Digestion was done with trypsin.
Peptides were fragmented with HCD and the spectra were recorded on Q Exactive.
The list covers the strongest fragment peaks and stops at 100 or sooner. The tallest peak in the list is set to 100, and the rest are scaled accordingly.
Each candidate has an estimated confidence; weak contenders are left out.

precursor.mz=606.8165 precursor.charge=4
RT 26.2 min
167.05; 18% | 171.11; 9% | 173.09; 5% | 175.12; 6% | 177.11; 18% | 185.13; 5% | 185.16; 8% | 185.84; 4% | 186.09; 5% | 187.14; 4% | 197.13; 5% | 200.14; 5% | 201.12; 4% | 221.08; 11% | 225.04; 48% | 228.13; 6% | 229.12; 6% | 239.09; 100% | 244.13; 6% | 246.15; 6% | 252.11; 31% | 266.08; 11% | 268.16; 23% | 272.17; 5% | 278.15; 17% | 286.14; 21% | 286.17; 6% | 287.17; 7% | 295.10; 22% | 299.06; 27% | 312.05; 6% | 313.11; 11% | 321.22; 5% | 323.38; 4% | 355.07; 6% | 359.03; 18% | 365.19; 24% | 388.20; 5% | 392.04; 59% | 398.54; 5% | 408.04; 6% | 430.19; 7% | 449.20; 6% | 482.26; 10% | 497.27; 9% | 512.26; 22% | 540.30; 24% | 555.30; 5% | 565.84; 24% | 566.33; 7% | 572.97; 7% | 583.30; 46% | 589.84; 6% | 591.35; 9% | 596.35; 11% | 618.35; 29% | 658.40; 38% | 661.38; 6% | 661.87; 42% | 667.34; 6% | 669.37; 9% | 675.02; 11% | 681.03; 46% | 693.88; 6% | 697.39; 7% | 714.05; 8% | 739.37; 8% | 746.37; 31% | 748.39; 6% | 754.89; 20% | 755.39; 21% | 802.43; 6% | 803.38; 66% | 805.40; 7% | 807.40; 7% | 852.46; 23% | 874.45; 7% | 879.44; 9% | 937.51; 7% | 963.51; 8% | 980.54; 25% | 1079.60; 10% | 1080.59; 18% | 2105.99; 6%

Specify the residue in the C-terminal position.
Lysine, i.e. K.

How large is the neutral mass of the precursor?
That works out to 2423.237 Da: (m/z − 1.00728) × 4.

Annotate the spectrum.
mz,ion
278.15,y2 +MK
658.40,y6
852.46,y8 +GH
980.54,y9 +Q
1079.60,y10 +V
540.30,y10(2+)
589.84,y11(2+) +V
618.35,y12(2+) +G
661.87,y13(2+) +S
697.39,y14(2+) +A
754.89,y15(2+) +D
252.11,b2 +NH
365.19,b3 +L
512.26,b4 +F
583.30,b5 +A
746.37,b6 +Y
803.38,b7 +G
963.51,y9-NH3
482.26,y9-NH3(2+)
802.43,y16-H2O(2+)
555.30,a5
244.13,int. SGV
268.16,int. PVA
286.14,int. GLD
449.20,int. YGLD
755.39,y15(2+) 13C

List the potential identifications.
1. NHLFAYGLDASGVVQGHPVALMK (0.99)

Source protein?
Acylamino-acid-releasing enzyme (CCNA_02065, A0A0H3C9P9), residues 206 to 228.

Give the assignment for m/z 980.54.
At m/z 980.54: y9, corresponding to the last 9 residues (QGHPVALMK), charge 1+.